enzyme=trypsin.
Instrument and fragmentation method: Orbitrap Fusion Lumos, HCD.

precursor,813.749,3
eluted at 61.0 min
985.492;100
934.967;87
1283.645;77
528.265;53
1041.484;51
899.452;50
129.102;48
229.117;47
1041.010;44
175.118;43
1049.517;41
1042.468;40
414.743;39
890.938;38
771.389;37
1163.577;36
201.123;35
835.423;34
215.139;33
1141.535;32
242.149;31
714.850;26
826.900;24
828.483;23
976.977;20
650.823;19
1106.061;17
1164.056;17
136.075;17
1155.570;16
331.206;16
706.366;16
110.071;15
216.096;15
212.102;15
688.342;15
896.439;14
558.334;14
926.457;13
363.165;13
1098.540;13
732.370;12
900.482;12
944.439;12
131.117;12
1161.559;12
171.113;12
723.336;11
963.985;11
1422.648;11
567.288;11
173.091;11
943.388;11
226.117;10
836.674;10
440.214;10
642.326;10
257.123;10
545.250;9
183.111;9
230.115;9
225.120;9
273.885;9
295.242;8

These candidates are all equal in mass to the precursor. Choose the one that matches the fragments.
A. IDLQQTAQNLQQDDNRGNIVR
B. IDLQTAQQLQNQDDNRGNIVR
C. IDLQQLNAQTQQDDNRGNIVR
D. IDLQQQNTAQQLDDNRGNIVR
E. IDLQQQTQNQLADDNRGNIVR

Candidate B, IDLQTAQQLQNQDDNRGNIVR. Matched b and y ions per candidate: 11 for A, 15 for B, 9 for C, 9 for D and 9 for E.

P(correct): 99%
Fragment annotation:
| m/z | ion |
|---|---|
| 173.091 | int. TA |
| 175.118 | y1 |
| 201.123 | a2 |
| 212.102 | int. QT-H2O |
| 229.117 | b2 |
| 230.115 | int. QT |
| 242.149 | int. LQ |
| 257.123 | int. QQ |
| 414.743 | y7++ |
| 558.334 | y5 |
| 650.823 | y11++ |
| 714.850 | y12++ |
| 771.389 | y13++ |
| 826.900 | y14-NH3++ |
| 828.483 | y7 |
| 835.423 | y14++ |
| 890.938 | y15-NH3++ |
| 899.452 | y15++ |
| 926.457 | y16-NH3++ |
| 934.967 | y16++ |
| 976.977 | y17-NH3++ |
| 985.492 | y17++ |
| 1041.010 | y18-NH3++ |
| 1049.517 | y18++ |
| 1106.061 | y19++ |
| 1163.577 | y20++ |